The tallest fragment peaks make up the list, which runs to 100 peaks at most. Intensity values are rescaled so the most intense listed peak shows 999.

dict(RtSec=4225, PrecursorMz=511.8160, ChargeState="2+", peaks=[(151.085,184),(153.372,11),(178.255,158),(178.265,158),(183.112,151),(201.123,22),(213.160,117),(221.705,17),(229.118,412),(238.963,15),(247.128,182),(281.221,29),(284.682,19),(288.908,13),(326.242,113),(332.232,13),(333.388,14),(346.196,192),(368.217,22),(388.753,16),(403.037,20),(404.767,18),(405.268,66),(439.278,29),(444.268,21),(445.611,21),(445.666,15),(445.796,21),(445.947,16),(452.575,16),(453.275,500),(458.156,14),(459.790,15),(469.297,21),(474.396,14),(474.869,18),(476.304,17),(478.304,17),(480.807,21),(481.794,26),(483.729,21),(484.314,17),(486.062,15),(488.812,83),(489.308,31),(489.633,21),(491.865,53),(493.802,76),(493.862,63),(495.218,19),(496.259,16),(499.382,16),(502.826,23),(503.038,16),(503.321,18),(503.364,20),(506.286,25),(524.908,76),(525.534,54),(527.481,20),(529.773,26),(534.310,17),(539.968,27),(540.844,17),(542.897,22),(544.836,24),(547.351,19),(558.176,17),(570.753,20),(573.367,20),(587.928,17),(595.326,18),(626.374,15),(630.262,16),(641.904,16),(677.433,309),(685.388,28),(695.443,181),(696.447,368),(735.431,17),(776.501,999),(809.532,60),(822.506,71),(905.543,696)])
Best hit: SIIHILVEV, probability 95%
Elemental formula: C48H83N11O13
Calculated mass: 1021.6172 Da
Bonds covered: 4 of 8
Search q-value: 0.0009
Taxon: Homo sapiens
Neutral mass: 1021.617 Da
Peak assignments: b2-H2O 183.112; b2 201.123; internal LV 213.160; y2-H2O 229.118; y2 247.128; internal ILV 326.242; y3 346.196; b7++ 388.753; b8-H2O++ 444.268; b8++ 453.275; b6 677.433; b7 776.501; y7 822.506; b8 905.543

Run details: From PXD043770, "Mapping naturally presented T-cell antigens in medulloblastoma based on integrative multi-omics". Source organism: Homo sapiens. Take into account that no protease digestion was applied to these peptides. Acquired on Orbitrap Fusion Lumos with CID.